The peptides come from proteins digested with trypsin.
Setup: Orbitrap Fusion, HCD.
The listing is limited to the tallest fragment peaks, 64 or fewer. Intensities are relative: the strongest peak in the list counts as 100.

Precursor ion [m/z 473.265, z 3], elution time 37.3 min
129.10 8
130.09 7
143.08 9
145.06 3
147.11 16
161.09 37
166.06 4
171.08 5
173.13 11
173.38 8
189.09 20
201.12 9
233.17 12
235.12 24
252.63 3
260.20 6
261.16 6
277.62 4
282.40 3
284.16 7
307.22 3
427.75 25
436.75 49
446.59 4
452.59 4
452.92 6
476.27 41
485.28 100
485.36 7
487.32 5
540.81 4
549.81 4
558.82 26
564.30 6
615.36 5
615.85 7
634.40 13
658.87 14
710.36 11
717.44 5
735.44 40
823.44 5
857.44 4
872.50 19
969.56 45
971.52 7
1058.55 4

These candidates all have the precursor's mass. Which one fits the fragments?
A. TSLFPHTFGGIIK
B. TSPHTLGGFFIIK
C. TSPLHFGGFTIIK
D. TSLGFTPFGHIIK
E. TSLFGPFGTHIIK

(A)
A count of matched b and y ions gives 13 for A, 5 for B, 6 for C, 6 for D and 8 for E.

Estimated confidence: 0.99
Matched peaks:
129.10 → y1-H2O
130.09 → y1-NH3
147.11 → y1
161.09 → a2
171.08 → b2-H2O
173.13 → int. SL-CO
189.09 → b2
201.12 → int. SL
233.17 → int. LF-CO
235.12 → int. PH
260.20 → y2
261.16 → int. LF
284.16 → b3-H2O
427.75 → y8-H2O^2
436.75 → y8^2
476.27 → y9-H2O^2
485.28 → y9^2
487.32 → y5
549.81 → y10-H2O^2
558.82 → y10^2
615.36 → y11^2
634.40 → y6
658.87 → y12^2
717.44 → y7-H2O
735.44 → y7
872.50 → y8
969.56 → y9